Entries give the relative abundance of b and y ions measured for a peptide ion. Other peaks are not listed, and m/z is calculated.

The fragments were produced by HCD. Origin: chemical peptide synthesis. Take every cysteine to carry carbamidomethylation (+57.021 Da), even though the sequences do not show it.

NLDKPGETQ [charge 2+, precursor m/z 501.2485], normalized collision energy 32
    147.076 8500 y_1
    228.134 2800 b_2
    248.124 2800 y_2
    343.161 900 b_3
    531.241 9701 y_5
    659.336 2900 y_6
    774.363 9999 y_7
    855.421 700 b_8

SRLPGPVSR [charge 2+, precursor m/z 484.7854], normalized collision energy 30
    175.119 3501 y_1
    244.140 3798 b_2
    262.151 400 y_2
    304.679 1000 b_6²⁺
    306.677 2099 y_6²⁺
    354.214 300 b_7²⁺
    357.224 1700 b_3
    363.219 900 y_7²⁺
    397.730 200 b_8²⁺
    441.269 500 y_8²⁺
    458.272 800 y_4
    511.299 2300 b_5
    515.294 1100 y_5
    612.346 9999 y_6
    707.420 2700 b_7
    725.430 5400 y_7
    794.452 1999 b_8

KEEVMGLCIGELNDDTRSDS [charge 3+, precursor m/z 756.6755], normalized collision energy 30
    106.050 800 y_1
    258.145 600 b_2
    387.187 600 b_3
    394.205 600 b_7²⁺
    455.181 400 y_8²⁺
    464.210 700 y_4
    474.220 900 b_8²⁺
    486.256 1300 b_4
    511.723 600 y_9²⁺
    559.273 500 b_10²⁺
    565.258 4799 y_5
    617.296 1899 b_5
    623.794 400 b_11²⁺
    674.318 2400 b_6
    680.285 2700 y_6
    787.402 5200 b_7
    795.312 4099 y_7
    909.354 9999 y_8
    947.432 5600 b_8
    1022.439 3701 y_9
    1060.517 1600 b_9
    1117.538 1100 b_10
    1151.481 1200 y_10
    1208.503 4199 y_11
    1246.581 2199 b_11
    1321.587 700 y_12

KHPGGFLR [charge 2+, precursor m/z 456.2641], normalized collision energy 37
    175.119 1100 y_1
    266.161 600 b_2
    288.203 100 y_2
    323.687 400 y_6²⁺
    392.217 200 y_7²⁺
    492.293 300 y_4
    549.314 1000 y_5
    646.367 9999 y_6
    783.426 300 y_7

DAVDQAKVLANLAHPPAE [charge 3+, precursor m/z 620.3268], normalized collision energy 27
    148.060 2800 y_1
    187.071 4899 b_2
    219.098 200 y_2
    286.140 2400 b_3
    316.150 300 y_3
    364.682 400 b_7²⁺
    367.695 300 y_7²⁺
    401.167 600 b_4
    413.203 7201 y_4
    424.717 700 y_8²⁺
    460.235 400 y_9²⁺
    470.759 900 b_9²⁺
    506.277 400 b_10²⁺
    529.225 500 b_5
    550.262 1200 y_5
    563.299 1100 b_11²⁺
    600.262 900 b_6
    619.841 2500 b_12²⁺
    621.299 4599 y_6
    630.359 900 y_12²⁺
    665.878 1700 y_13²⁺
    723.889 600 b_14²⁺
    728.357 1000 b_7
    729.907 2099 y_14²⁺
    734.383 2199 y_7
    787.420 9999 y_15²⁺
    827.426 3701 b_8
    836.954 3701 y_16²⁺
    848.426 3300 y_8
    856.460 1700 b_17²⁺
    919.463 2600 y_9
    940.510 1300 b_9
    1011.547 900 b_10
    1032.547 700 y_10
    1125.590 800 b_11
    1131.616 400 y_11

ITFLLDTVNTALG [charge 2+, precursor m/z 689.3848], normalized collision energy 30
    189.123 9999 y_2
    215.139 5000 b_2
    362.207 3798 b_3
    475.292 3899 b_4
    588.376 1600 b_5
    703.403 1300 b_6
    804.450 900 b_7
    903.519 1700 b_8
    1017.562 1200 b_9
    1118.609 800 b_10

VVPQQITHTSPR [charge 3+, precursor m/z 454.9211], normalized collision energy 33
    175.119 600 y_1
    199.144 4099 b_2
    272.172 1400 y_2
    299.159 1300 y_5²⁺
    349.683 1200 y_6²⁺
    359.204 2700 y_3
    406.225 500 y_7²⁺
    452.256 500 b_8²⁺
    460.251 5898 y_4
    470.254 1400 y_8²⁺
    534.283 2099 y_9²⁺
    582.810 9999 y_10²⁺
    597.310 3701 y_5
    698.358 6601 y_6
    939.501 6498 y_8
    1067.559 1100 y_9

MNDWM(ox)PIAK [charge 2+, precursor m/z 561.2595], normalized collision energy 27
    147.113 9501 y_1
    218.150 3501 y_2
    246.091 4699 b_2
    331.234 300 y_3
    361.118 3401 b_3
    381.204 300 y_6²⁺
    428.287 9999 y_4
    438.718 500 y_7²⁺
    495.739 1400 y_8²⁺
    547.197 500 b_4
    575.322 5000 y_5
    694.232 1000 b_5
    761.401 5497 y_6
    876.428 9198 y_7
    990.471 6498 y_8

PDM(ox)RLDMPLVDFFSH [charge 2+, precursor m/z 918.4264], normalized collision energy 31
    156.077 9999 y_1
    243.109 6401 y_2
    390.177 1700 y_3
    486.717 600 b_8²⁺
    537.246 1999 y_4
    543.260 700 b_9²⁺
    650.307 3100 b_11²⁺
    652.273 1300 y_5
    723.841 1100 b_12²⁺
    744.334 1300 b_6
    812.387 3401 y_13²⁺
    875.375 1300 b_7
    961.478 1000 y_8
    1085.512 600 b_9
    1092.518 800 y_9
    1184.580 900 b_10
    1299.607 1800 b_11
    1593.744 700 b_13

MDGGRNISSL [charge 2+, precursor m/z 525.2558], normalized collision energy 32
    132.102 3300 y_1
    219.134 6000 y_2
    247.075 2199 b_2
    304.096 300 b_3
    306.166 500 y_3
    316.134 200 b_6²⁺
    372.677 300 b_7²⁺
    517.219 500 b_5
    631.262 2099 b_6
    744.346 2700 b_7
    746.416 600 y_7
    803.437 8900 y_8
    831.378 4099 b_8
    918.464 9999 y_9

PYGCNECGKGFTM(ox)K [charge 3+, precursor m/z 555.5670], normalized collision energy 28
    147.113 659 y_1
    261.123 1758 b_2
    294.148 330 y_2
    318.145 330 b_3
    392.705 220 y_7²⁺
    395.196 439 y_3
    472.720 659 y_8²⁺
    478.175 330 b_4
    537.241 220 y_9²⁺
    542.264 220 y_4
    592.218 220 b_5
    594.263 549 y_10²⁺
    599.286 1318 y_5
    635.753 110 b_11²⁺
    674.278 879 y_11²⁺
    686.276 110 b_12²⁺
    702.789 9999 y_12²⁺
    721.261 439 b_6
    727.381 110 y_6
    759.794 110 b_13²⁺
    784.321 6371 y_13²⁺
    944.433 330 y_8
    1073.475 110 y_9
    1187.518 110 y_10

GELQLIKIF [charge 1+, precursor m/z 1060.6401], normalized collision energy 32
    166.086 800 y_1
    187.071 2900 b_2
    300.155 7299 b_3
    407.265 3601 y_3
    428.214 5898 b_4
    541.298 9999 b_5
    654.382 3401 b_6
    895.561 4299 b_8

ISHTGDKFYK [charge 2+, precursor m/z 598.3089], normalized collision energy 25
    147.113 1200 y_1
    201.123 400 b_2
    310.176 1000 y_2
    338.182 1600 b_3
    439.230 1000 b_4
    443.725 100 b_8²⁺
    457.245 500 y_3
    498.251 9999 y_8²⁺
    525.256 900 b_9²⁺
    541.767 6298 y_9²⁺
    585.340 1400 y_4
    611.278 1300 b_6
    700.366 100 y_5
    739.373 500 b_7
    757.388 1800 y_6
    858.436 3100 y_7
    886.442 500 b_8
    995.495 700 y_8
    1049.505 1300 b_9
    1082.526 300 y_9